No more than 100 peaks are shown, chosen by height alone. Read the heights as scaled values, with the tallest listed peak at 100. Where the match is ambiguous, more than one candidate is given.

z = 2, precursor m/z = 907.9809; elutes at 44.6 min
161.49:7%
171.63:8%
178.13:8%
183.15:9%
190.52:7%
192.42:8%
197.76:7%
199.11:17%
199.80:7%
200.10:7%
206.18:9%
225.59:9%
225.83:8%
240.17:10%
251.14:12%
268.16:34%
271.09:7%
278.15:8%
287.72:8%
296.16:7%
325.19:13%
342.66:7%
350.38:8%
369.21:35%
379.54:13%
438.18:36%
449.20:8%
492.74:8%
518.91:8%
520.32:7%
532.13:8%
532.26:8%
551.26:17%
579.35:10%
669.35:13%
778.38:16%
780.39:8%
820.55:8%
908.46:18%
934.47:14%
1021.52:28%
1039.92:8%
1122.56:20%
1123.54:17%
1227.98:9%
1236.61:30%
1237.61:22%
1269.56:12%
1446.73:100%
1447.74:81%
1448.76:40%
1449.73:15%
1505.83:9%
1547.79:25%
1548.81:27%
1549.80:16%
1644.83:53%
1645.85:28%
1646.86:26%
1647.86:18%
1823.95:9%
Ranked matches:
- [+57.0215]-IPTPLNTSGVQVIC[+57.0215]MK: 0.85
Mods: carbamidomethylation on the N-terminus and carbamidomethylation on C14
Formula: C78H135N21O24S2
Intensity explained: 64%
Bond coverage: 11 of 15
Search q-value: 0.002
Source protein: AP-2 complex subunit mu (Ap2m1, P84092)
Fragment matches:
278.15	y2
438.18	y3
551.26	y4
778.38	y6
934.47	y8
1021.52	y9
1122.56	y10
1236.61	y11
1446.73	y13
1547.79	y14
1644.83	y15
268.16	b2
369.21	b3
579.35	b5
240.17	a2
296.16	internal-PTP
325.19	internal-PLN
1237.61	y11 isotope
1447.74	y13 isotope
1548.81	y14 isotope
1549.80	y14 2nd isotope
1645.85	y15 isotope
1646.86	y15 2nd isotope
1647.86	y15 3rd isotope

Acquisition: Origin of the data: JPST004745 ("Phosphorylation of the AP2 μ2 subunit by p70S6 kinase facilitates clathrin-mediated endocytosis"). Source organism: Rattus rattus. Sample conditions: treatment: vehicle (DMSO). Protein digestion was performed with trypsin. Acquired on LTQ Orbitrap Elite with HCD.